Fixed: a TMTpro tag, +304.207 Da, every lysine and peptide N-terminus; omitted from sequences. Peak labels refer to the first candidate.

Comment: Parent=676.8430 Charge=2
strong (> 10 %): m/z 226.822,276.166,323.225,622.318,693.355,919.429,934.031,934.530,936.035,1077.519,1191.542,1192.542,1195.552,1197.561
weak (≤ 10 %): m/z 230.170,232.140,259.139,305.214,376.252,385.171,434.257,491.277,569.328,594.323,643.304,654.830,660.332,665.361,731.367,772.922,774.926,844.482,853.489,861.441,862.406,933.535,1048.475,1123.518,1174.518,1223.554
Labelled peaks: 276.166 = y2 +TR, 660.332 = y6, 731.367 = y7 +A, 862.406 = y8 +M, 919.429 = y9 +G, 434.257 = b1 +E, 491.277 = b2 +G, 622.318 = b3 +M, 693.355 = b4 +A, 861.441 = b6 +PA, 1077.519 = b8 +TD, 259.139 = y2-NH3, 643.304 = y6-NH3, 594.323 = a3, 665.361 = a4, 385.171 = internal PATD, 305.214 = cleaved tag
Top hit: EGMAPATDTR
Assignment confidence: 99%
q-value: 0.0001; Source protein: DOMON-like domain-containing protein (Bd2499, Q6MKA7); Organism: Bdellovibrio bacteriovorus; Measured neutral mass: 1351.671 Da; Stretches of unproven order: P5-A6, T7-D8, T9-R10

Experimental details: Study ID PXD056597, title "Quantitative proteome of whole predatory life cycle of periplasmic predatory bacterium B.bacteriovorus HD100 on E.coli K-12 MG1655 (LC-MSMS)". Organism of origin: Bdellovibrio bacteriovorus HD100. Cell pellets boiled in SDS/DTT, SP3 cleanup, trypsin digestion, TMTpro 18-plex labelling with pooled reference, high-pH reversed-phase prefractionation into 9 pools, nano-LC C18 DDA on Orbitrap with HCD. Sample details: strain: HD100 and K-12 MG1655; material: cell pellet; genotype: wild type; medium: Ca/HEPES buffer. Proteolytic enzyme: trypsin. The mass spectrometer used for acquisition was Orbitrap Fusion Lumos.